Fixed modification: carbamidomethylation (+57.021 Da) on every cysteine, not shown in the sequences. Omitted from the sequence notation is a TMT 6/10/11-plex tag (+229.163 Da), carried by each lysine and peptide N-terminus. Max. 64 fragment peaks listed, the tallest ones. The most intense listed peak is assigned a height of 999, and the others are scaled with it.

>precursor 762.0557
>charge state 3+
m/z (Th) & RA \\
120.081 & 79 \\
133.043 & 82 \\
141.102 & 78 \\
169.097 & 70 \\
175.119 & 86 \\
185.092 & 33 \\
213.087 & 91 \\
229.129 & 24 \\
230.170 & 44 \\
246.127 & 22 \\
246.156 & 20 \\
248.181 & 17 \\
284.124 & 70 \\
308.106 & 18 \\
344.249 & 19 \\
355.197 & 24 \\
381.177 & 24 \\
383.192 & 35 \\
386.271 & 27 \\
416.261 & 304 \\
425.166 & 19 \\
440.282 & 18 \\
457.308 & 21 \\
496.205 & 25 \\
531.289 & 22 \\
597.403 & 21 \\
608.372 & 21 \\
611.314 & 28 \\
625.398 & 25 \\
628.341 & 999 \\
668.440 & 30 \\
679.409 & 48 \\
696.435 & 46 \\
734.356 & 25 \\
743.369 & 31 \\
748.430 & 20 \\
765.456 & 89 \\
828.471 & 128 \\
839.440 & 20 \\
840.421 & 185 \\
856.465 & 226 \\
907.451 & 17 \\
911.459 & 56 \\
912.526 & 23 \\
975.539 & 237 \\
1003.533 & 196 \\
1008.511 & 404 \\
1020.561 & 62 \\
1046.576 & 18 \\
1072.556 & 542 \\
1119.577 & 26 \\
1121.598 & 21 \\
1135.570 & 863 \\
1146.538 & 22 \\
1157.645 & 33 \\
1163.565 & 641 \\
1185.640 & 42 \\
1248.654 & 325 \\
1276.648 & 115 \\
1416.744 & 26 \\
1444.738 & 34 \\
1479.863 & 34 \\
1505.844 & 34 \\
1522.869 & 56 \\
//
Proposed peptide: RAPAACFCIPAPDPDAVAR
P(correct): 99%
Also possible: none
Modified residues: only the fixed ones | Source protein: Envoplakin (EVPL, Q92817) | Protein's organism: Homo sapiens | Neutral mass: 2283.145 Da
Ion assignments: 120.081 [Imm-F], 133.043 [Imm-C(cam)], 141.102 [internal-AP-CO], 169.097 [internal-AP], 175.119 [y1], 185.092 [internal-PD-CO], 213.087 [internal-PD], 229.129 [y2-NH3], 230.170 [intact tag], 246.156 [y2], 284.124 [internal-APD], 308.106 [internal-CF], 381.177 [internal-PAPD], 383.192 [internal-PDAV], 386.271 [b1], 416.261 [y4], 425.166 [internal-PDPD], 440.282 [b2-NH3], 457.308 [b2], 496.205 [internal-PDPDA], 531.289 [y5], 597.403 [a4], 608.372 [b4-NH3], 611.314 [y6-NH3], 625.398 [b4], 628.341 [y6], 668.440 [a5], 679.409 [b5-NH3], 696.435 [b5], 743.369 [y7], 828.471 [a6], 839.440 [b6-NH3], 840.421 [y8], 856.465 [b6], 911.459 [y9], 975.539 [a7], 1003.533 [b7], 1008.511 [y10], 1121.598 [y11], 1135.570 [a8], 1146.538 [b8-NH3], 1163.565 [b8], 1248.654 [a9], 1276.648 [b9], 1416.744 [a11], 1444.738 [b11]

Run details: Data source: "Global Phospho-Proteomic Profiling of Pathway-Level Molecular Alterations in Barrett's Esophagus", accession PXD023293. The sample under study is from Homo sapiens. The sample: material: esophageal biopsy; multiplexed: Barrett's esophagus, paired adjacent normal and non-Barrett's control biopsies. Protease for the digest: trypsin. Instrument | Q Exactive HF-X. The software merged each recognised isotope cluster into one peak at charge 1.